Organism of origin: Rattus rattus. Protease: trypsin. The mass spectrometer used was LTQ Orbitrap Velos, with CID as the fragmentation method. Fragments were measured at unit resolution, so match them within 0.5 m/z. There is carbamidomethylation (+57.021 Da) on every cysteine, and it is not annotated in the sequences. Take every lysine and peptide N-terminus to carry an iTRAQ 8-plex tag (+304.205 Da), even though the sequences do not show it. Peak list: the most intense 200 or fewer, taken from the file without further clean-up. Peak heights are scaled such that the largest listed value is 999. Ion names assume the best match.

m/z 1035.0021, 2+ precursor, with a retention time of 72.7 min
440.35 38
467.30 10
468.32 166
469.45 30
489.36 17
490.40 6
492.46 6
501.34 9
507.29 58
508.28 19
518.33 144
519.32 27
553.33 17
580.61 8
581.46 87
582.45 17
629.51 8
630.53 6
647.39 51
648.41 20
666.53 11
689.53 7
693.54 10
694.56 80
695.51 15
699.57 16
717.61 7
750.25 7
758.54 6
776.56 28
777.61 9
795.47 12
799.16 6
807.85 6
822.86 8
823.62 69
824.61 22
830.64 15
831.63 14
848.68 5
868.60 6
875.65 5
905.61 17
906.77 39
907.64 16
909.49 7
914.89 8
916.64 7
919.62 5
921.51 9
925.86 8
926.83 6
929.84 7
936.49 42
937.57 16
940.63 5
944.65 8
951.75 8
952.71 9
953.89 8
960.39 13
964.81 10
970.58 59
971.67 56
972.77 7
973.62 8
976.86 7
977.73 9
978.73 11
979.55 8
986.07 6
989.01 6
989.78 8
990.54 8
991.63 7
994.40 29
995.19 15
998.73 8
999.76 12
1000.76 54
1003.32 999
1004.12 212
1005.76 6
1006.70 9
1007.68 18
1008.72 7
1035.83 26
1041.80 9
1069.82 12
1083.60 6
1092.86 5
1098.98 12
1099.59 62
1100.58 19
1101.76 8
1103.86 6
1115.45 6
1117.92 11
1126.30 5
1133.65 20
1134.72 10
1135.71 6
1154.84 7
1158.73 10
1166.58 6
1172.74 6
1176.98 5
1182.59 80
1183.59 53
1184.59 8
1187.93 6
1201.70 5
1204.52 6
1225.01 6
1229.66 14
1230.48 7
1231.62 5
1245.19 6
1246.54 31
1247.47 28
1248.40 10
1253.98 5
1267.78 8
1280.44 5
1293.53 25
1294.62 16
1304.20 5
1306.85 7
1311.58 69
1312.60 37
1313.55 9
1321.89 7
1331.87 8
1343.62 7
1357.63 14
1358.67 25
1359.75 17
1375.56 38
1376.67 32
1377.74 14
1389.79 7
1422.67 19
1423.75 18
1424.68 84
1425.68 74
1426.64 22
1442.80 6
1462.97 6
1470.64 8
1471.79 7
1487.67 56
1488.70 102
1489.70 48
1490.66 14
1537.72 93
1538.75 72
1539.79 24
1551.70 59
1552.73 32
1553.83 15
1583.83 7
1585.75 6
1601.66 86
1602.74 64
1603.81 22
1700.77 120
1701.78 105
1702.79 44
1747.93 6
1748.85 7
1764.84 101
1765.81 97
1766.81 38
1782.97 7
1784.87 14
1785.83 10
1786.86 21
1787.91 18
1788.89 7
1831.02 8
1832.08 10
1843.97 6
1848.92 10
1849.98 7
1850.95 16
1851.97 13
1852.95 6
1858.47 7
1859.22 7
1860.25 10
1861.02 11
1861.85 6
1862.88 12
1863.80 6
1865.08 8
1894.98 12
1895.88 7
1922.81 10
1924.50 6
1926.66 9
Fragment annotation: a1 (440.35); b1 (468.32); b1 iso1 (469.45); y4 (518.33); y4 iso1 (519.32); b2 (581.46); b2 iso1 (582.45); y5 (647.39); y5 iso1 (648.41); b3 (694.56); b3 iso1 (695.51); y6 (776.56); y6 iso1 (777.61); b4 (823.62); b4 iso1 (824.61); y7 (936.49); y7 iso1 (937.57); b5 (970.58); y8 (1099.59); y8 iso1 (1100.58); b6 (1133.65); b6 iso1 (1134.72); y9 (1246.54); y9 iso1 (1247.47); b7 (1293.53); b7 iso1 (1294.62); y10-NH3 (1358.67); y10-NH3 iso1 (1359.75); y10 (1375.56); y10 iso1 (1376.67); y11 (1488.70); y11 iso1 (1489.70); b9 (1551.70); b9 iso1 (1552.73); y12 (1601.66); y12 iso1 (1602.74)
Best match: YILEM[+15.9949]YCEEPFVR [99%]
PTMs: oxidation on M5 | Intensity explained: 30% | Cleavages seen: 9 of 12 | Measured neutral mass: 2067.990 Da